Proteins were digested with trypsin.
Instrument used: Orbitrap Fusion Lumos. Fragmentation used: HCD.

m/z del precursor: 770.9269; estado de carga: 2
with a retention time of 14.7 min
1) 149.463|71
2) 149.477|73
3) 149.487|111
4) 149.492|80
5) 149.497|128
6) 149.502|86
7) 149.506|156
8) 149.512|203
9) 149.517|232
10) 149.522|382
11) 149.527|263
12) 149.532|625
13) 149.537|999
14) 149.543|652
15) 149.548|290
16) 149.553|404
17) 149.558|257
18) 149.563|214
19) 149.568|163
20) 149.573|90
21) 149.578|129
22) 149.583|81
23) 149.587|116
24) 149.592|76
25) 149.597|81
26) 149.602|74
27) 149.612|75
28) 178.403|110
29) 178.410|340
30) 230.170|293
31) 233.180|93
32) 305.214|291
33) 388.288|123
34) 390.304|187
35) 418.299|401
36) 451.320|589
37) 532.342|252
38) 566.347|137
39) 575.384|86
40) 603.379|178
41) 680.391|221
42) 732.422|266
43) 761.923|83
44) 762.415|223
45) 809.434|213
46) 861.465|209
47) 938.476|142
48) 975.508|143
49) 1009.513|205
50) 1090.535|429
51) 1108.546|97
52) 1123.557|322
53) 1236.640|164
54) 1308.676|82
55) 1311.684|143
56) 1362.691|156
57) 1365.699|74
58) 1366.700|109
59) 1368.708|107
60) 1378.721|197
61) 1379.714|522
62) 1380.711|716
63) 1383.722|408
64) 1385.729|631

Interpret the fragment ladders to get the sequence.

The precursor m/z of 770.9269 at charge 2+ translates to a neutral mass of 1539.839 Da.

y series, C-terminal residue first, counted from water plus a proton (19.018):
y1 451.320: +432.302 = K(+304.21)
y2 566.347: +115.027 = D
y3 680.391: +114.044 = N
y4 809.434: +129.043 = E
y5 938.476: +129.042 = E
y6 1009.513: +71.037 = A
y7 1123.557: +114.044 = N
MH+ minus the last y ion: 417.29 = L/I with the terminal +304.21

The b series is read from the N-terminus and starts from a proton (1.007):
b1 418.299: +417.292 = L/I with the terminal +304.21
b2 532.342: +114.043 = N
b3 603.379: +71.037 = A
b4 732.422: +129.043 = E
b5 861.465: +129.043 = E
b6 975.508: +114.043 = N
b7 1090.535: +115.027 = D
From the final b ion to the whole peptide (MH+ minus water): 432.30 = K(+304.21)

Match = [TMTpro]-LNAEENDK[TMTpro], mass (calc.) = 1539.839 Da. The ladders do not distinguish L from I.

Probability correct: 99%
Fragment annotation:
451.320 y1
566.347 y2
680.391 y3
809.434 y4
938.476 y5
1009.513 y6
1123.557 y7
418.299 b1
532.342 b2
603.379 b3
732.422 b4
861.465 b5
975.508 b6
1090.535 b7
390.304 a1
575.384 a3
761.923 parent-H2O++
762.415 parent-NH3++
305.214 whole tag